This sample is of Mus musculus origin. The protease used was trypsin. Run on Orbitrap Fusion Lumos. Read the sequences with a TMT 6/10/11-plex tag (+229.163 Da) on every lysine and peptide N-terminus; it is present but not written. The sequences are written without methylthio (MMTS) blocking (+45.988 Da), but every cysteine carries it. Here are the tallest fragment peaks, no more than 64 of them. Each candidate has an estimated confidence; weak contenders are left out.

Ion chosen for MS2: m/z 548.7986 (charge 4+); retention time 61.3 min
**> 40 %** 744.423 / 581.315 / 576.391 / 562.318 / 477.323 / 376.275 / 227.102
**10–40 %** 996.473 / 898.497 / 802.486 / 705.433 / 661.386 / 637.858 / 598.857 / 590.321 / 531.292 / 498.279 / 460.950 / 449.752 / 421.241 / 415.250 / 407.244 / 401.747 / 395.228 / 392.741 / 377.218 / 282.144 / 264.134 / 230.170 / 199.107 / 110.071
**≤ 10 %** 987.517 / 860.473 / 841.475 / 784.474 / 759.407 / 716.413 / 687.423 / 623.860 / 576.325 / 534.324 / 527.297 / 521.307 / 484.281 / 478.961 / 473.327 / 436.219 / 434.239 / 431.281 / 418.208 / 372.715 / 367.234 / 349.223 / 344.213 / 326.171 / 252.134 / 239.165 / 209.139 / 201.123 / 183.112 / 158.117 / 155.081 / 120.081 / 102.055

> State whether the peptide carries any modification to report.
Reportable modification: yes; phosphorylation on T5.

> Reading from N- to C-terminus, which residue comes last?
Lysine (K)

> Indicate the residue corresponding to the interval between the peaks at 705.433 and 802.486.
The spacing comes out at 97.053. That corresponds to proline (P), residue mass 97.053.

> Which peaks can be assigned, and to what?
{"477.323": "y2", "744.423": "b5-H3PO4", "576.391": "y3", "376.275": "y1", "562.318": "b3", "227.102": "internal-PE", "802.486": "y5", "401.747": "y5(2+)", "898.497": "b7-H3PO4", "415.250": "b2", "705.433": "y4", "661.386": "b4", "230.170": "cleaved tag", "996.473": "b7", "199.107": "internal-PE-CO", "264.134": "internal-PPS-H2O", "598.857": "y9(2+)", "282.144": "internal-PPS", "392.741": "y5-H2O(2+)", "395.228": "internal-PPSI", "120.081": "immonium F", "326.171": "internal-PEV", "841.475": "b6-H3PO4", "687.423": "y4-H2O", "155.081": "internal-PG", "436.219": "internal-PGPPS", "784.474": "y5-H2O", "252.134": "internal-PGP", "201.123": "internal-SI", "239.165": "y2(2+)", "534.324": "a3", "183.112": "internal-SI-H2O", "344.213": "b1", "102.055": "immonium E"}

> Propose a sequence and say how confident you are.
NAFVT[Phospho]PGPPSIPEVTK
Match probability: 99%

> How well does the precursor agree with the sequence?
Calculation gives m/z 548.7997, hence an error of -1.9 ppm.